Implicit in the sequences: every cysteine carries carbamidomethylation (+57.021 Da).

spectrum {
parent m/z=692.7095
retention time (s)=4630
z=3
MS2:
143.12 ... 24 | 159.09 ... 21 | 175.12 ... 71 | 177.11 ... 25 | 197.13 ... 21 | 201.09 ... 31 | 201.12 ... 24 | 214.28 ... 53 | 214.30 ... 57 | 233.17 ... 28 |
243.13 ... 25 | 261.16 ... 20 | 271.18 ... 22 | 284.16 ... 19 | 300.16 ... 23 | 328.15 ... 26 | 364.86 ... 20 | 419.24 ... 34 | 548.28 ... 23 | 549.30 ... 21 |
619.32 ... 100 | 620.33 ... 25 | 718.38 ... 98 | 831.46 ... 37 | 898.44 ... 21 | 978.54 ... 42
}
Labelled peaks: y1 175.12, internal-AE 201.09, internal-SL 201.12, internal-FL 261.16, y2-NH3 271.18, y3 419.24, y4 548.28, y5 619.32, y6 718.38, y7 831.46, y8 978.54
Likeliest peptide: LNTQQSLELAFLVAEMLR
ID confidence: probable
Mods: none
Molecular formula: C92H154N24O28S
Calculated monoisotopic mass: 2075.1085 Da
Intensity explained: 55%
Precursor neutral mass: 2075.107 Da
Residues whose order the peaks leave open: L1-A10, M16-L17

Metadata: Organism: Mycobacterium tuberculosis. The peptides come from proteins digested with trypsin. MS/MS acquired on Q Exactive.